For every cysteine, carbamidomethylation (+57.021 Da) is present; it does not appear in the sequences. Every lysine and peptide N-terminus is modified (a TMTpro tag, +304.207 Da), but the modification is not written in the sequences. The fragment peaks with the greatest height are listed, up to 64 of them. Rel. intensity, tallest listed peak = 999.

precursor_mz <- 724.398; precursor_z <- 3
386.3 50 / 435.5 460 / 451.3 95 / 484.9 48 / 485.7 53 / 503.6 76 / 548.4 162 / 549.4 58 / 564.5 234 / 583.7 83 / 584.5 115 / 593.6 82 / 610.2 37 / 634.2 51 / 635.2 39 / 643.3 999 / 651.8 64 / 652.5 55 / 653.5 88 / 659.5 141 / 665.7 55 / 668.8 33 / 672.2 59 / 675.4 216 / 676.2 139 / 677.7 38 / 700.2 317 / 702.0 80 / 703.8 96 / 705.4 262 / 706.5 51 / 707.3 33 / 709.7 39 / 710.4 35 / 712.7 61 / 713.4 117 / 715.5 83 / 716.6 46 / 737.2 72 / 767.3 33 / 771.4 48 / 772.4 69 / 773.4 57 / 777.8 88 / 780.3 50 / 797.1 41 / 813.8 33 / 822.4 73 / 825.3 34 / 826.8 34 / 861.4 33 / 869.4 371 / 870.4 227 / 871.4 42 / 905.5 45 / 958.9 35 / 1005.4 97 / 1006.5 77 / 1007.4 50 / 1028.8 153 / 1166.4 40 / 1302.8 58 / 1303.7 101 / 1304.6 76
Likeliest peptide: QGIAVMTPTVPGS(+79.97)PK
Probability correct: 0.99
Molecular formula: C81[13C]14H162N19[15N]4O29PS | Protein: SH3 and multiple ankyrin repeat domains protein 2 (Shank2, Q80Z38) | Organism: Mus musculus | Precursor neutral mass: 2170.172 Da | Order not shown by the fragments: Q1-M6, P8-V10
Fragment assignments: 386.3 = y5-H3PO4 2+, 435.5 = y5 2+, 451.3 = y1, 548.4 = y2, 549.4 = y2 isotope, 583.7 = y8 2+, 593.6 = b9-H2O 2+, 634.2 = y9 2+, 643.3 = b10-H2O 2+, 700.2 = y10 2+ or b11 2+, 715.5 = y3, 716.6 = y3 isotope, 771.4 = y5-H3PO4, 772.4 = y4, 869.4 = y5, 870.4 = y5 isotope, 1005.4 = b7, 1006.5 = b7 isotope, 1302.8 = b10

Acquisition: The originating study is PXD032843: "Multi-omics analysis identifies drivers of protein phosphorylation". Sample source (organism): Mus musculus. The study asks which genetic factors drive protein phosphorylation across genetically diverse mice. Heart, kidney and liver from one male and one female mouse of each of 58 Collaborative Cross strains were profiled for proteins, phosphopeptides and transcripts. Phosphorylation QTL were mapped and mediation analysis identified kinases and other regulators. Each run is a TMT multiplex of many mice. Sample conditions: strain: Collaborative Cross strains (mixed in multiplex); material: kidney; treatment: fasted 6 hours; extract: Fe-NTA phosphopeptide enrichment; multiplexed samples: male and female mice of 58 Collaborative Cross strains plus pooled reference. Protein digestion was performed with trypsin. Fragmentation: CID. Fragments were measured at unit resolution, so match them within 0.5 m/z.